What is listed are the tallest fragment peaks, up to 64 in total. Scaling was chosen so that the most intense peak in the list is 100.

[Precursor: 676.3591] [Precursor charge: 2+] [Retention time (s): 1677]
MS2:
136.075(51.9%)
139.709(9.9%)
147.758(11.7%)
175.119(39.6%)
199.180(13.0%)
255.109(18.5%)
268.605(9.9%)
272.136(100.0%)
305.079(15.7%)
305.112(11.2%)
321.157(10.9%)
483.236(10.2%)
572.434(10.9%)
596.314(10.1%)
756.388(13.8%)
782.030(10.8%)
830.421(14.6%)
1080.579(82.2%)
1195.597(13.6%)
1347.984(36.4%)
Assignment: RDPNLAYIAYR - 0.99
Modifications: none
Formula: C61H94N18O17
Theoretical neutral mass: 1350.7044 Da
Precursor mass error: -0.6 ppm
Matched intensity: 71%
Cleavages seen: 6 of 10
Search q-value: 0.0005
Protein: Clathrin heavy chain (SMACR_05963, A0A8S8ZQY1)
Residues: 920-930
Precursor neutral mass: 1350.704 Da
Peak identities: 175.119 = y1; 1080.579 = y9; 1195.597 = y10; 272.136 = b2; 483.236 = b4; 596.314 = b5; 830.421 = b7; 321.157 = y2-NH3; 255.109 = b2-NH3; 136.075 = immonium Y

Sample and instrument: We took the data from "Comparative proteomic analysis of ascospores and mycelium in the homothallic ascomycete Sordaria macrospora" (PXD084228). The sample analysed here came from Sordaria macrospora. Experimental condition: genotype: wild type; medium: SWG medium. Digestion: trypsin. MS/MS on Q Exactive HF, fragmentation by HCD.